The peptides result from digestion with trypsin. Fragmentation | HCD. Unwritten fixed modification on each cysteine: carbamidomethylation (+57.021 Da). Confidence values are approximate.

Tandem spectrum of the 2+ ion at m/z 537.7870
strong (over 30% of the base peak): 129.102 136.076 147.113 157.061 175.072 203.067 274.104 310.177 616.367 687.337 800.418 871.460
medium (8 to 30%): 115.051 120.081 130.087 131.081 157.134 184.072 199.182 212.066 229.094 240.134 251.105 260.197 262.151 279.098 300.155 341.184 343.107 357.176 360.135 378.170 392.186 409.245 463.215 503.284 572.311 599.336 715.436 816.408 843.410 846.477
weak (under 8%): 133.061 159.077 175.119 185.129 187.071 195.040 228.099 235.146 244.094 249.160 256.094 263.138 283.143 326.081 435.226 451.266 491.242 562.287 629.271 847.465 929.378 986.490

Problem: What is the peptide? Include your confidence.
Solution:
1) NNMVLNEIK (prob. 99%)

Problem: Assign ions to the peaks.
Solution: [(147.113, "y1"), (260.197, "y2"), (503.284, "y4"), (616.367, "y5"), (715.436, "y6"), (846.477, "y7"), (229.094, "b2"), (360.135, "b3"), (129.102, "y1-H2O"), (130.087, "y1-NH3"), (599.336, "y5-NH3"), (212.066, "b2-NH3"), (343.107, "b3-NH3")]
Another precursor seems to contribute: SDALDYVYK, charge 2, m/z 537.26; its peaks: b2 203.067, b3 274.104, y2 310.177, y3 409.245, y4 572.311, y5 687.337, y6 800.418, y7 871.460, y8 986.490